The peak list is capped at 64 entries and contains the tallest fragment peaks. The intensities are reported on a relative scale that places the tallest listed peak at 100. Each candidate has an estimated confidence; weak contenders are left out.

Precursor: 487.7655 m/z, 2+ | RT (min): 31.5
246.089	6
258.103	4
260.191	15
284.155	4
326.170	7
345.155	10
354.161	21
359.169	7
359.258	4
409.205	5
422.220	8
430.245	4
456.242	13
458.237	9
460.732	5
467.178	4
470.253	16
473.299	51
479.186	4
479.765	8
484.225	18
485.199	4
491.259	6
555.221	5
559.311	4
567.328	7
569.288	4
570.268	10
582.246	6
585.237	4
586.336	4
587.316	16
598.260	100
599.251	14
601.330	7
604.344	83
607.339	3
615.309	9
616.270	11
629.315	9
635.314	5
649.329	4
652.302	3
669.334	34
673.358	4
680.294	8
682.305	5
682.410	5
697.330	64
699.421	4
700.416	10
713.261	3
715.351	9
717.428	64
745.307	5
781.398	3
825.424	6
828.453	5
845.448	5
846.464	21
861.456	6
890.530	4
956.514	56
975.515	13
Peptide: QELMNVKL
Confidence: 99%
PTMs: none; Chemical formula: C42H75N11O13S; Calculated monoisotopic mass: 973.5267 Da; Bond coverage: 7 of 7; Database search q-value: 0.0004; Observed mass: 973.516 Da; Order not fixed by the main ion series: none
Marked peaks: 598.260 b5-H2O | 604.344 y5 | 697.330 b6-H2O | 717.428 y6 | 473.299 y4 | 354.161 b3-NH3 | 846.464 y7 | 484.225 b4-H2O | 587.316 y5-NH3 | 260.191 y2 | 599.251 b5-NH3 | 616.270 b5 | 345.155 internal MNV | 700.416 y6-NH3 | 715.351 b6 | 458.237 internal LMNV | 422.220 b7++ | 359.169 internal LMN | 246.089 internal MN | 825.424 b7-H2O | 828.453 y7-H2O | 359.258 y3 | 485.199 b4-NH3 | 258.103 b2

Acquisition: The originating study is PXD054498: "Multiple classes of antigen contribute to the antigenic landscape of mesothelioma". Sample organism: Homo sapiens. Recorded for this sample: material: pleural effusion cells; clinical group: epithelioid malignant pleural mesothelioma; extract: HLA class I peptides (W6/32 immunoprecipitation). No protease was added before measurement. The mass spectrometer used for acquisition was Bruker Daltonics timsTOF series.